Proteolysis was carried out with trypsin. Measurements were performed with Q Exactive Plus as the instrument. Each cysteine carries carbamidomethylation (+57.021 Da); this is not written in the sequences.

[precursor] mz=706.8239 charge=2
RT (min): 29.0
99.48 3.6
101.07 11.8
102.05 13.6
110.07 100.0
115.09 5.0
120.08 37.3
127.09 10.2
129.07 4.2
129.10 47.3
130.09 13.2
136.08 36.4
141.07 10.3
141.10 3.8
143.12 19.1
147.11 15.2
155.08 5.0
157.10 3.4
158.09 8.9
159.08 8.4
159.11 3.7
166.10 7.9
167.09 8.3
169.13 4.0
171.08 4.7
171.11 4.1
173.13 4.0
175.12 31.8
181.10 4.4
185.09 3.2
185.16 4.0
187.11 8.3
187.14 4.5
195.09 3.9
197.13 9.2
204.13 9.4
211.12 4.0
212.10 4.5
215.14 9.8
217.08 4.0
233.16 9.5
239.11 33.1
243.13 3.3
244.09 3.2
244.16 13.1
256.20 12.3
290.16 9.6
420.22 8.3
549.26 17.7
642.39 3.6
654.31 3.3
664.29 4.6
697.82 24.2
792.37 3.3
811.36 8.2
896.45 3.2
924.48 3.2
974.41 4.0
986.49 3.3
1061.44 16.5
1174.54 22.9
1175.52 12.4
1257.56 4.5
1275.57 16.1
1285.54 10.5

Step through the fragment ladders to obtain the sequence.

The neutral mass of the precursor (m/z 706.8239, 2+) is 1411.633 Da.

Series: y; read from: C-terminus; start: water plus a proton (19.018):
y1 175.12: +156.10 = R
y? 420.22: +245.10 = possibly M + N (order not shown)
y? 549.26: +129.04 = E
y? 664.29: +115.03 = D
y? 811.36: +147.07 = F
y? 974.41: +163.05 = Y
y? 1061.44: +87.03 = S
y? 1174.54: +113.10 = L/I
y? 1275.57: +101.03 = T
Going from the last y ion to the whole peptide (MH+): 137.07 = H

So far the sequence reads HTLSYFDE[245.10]R, with masses in place of the unread parts. Leu and Ile weigh the same, so both are written L.

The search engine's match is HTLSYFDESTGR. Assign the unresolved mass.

Gap 245.10 -> STG (245.101)
Peptide mass: 1411.637 Da (calculated).

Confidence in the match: 99%
Explained peaks: 110.07: immonium H, 120.08: immonium F, 136.08: immonium Y, 239.11: b2, 175.12: y1, 697.82: prec-18^2, 1174.54: y10, 549.26: y5, 1061.44: y9, 1275.57: y11, 102.05: immonium E, 141.07: TG-18 internal, 215.14: TL internal, 197.13: TL-18 internal, 158.09: y1-17, 159.08: TG internal, 420.22: y4, 811.36: y7, 664.29: y6, 187.14: TL-28 internal, 1257.56: y11-18, 974.41: y8, 211.12: a2, 217.08: ES internal